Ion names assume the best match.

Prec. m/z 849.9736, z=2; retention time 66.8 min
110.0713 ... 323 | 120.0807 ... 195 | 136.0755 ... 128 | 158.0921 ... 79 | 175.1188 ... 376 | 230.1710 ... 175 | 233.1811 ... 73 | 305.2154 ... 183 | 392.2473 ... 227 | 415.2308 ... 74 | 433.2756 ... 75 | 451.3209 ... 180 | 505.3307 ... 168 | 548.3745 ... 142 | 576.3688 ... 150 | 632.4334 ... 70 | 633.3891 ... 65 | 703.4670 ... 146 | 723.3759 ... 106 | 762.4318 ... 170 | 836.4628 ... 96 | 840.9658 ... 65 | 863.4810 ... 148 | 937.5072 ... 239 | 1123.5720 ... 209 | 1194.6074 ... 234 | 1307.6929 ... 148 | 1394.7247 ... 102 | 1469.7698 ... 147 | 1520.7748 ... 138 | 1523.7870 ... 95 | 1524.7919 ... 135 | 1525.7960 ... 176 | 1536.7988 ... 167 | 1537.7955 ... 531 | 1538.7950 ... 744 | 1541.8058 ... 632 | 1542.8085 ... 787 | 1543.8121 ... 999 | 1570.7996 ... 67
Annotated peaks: 175.12 y1 +R | 723.38 y7 | 836.46 y8 +L | 937.51 y9 +T | 1123.57 y11 +GE | 1194.61 y12 +A | 1307.69 y13 +L | 392.25 b1 +[TMTpro]-S | 505.33 b2 +L | 576.37 b3 +A | 633.39 b4 +G | 762.43 b5 +E | 863.48 b6 +T | 158.09 y1-NH3 | 415.23 y4-NH3 | 548.37 a3 | 840.97 parent-H2O++ | 120.08 Imm-F | 305.22 intact tag
Candidate peptides:
1) [TMTpro]-SLAGETLGSFSGLR	very strong, 99%
Modifications: a TMTpro tag on the N-terminus
Chemical formula: C68[13C]7H124N18[15N]2O24
Error: +3.2 ppm
Matched intensity: 34%
Bond coverage: 8 of 13
Protein: Nuclear pore complex protein Nup214 (NUP214, P35658)
Position in protein: 1325-1338
Organism: Homo sapiens
Observed mass: 1697.933 Da
Cleavage: one end was not made by the enzyme
Stretches of unproven order: G8-L13

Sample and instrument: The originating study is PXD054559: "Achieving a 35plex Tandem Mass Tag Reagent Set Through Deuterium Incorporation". Derived from Homo sapiens. Conditions of this sample: material: cells. The digestion used trypsin. Which fragmentation method? HCD.